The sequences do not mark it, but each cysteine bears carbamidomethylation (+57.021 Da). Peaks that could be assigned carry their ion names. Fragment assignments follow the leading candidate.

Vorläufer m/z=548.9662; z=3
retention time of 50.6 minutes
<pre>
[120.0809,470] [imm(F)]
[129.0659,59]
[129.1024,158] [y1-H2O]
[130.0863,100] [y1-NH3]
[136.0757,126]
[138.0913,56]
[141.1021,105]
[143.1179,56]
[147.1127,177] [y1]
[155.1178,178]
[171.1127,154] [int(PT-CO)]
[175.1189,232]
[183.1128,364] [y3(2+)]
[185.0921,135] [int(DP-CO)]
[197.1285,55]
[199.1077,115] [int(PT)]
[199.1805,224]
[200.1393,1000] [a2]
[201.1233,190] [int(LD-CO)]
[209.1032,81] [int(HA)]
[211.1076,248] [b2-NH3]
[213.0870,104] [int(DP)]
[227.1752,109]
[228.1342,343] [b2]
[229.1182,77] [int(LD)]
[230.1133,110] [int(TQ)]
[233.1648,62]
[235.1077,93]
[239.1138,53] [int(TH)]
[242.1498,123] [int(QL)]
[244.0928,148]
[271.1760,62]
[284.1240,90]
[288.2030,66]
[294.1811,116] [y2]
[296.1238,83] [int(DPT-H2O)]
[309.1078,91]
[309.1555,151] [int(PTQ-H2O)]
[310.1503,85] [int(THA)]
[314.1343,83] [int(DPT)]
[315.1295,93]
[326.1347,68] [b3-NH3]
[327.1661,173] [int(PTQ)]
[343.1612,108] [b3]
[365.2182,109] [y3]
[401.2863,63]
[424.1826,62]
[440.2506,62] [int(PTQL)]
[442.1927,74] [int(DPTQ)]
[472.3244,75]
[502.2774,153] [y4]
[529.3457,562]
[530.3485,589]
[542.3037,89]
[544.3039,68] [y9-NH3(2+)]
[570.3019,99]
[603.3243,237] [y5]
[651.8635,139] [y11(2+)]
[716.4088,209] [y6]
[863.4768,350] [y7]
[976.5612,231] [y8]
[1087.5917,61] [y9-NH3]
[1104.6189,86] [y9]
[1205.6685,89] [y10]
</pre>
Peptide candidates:
* NLDPTQLFLTHAFK - high
Intensity explained: 66% | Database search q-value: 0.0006 | Protein: ATPase AAA-type core domain-containing protein (Cthe_2132, A3DHA8) | Location: 182-195 | Protein's organism: Acetivibrio thermocellus

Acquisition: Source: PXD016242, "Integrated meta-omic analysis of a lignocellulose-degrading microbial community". Proteins were subjected to digestion with trypsin. Spectra were recorded on Q Exactive using HCD fragmentation.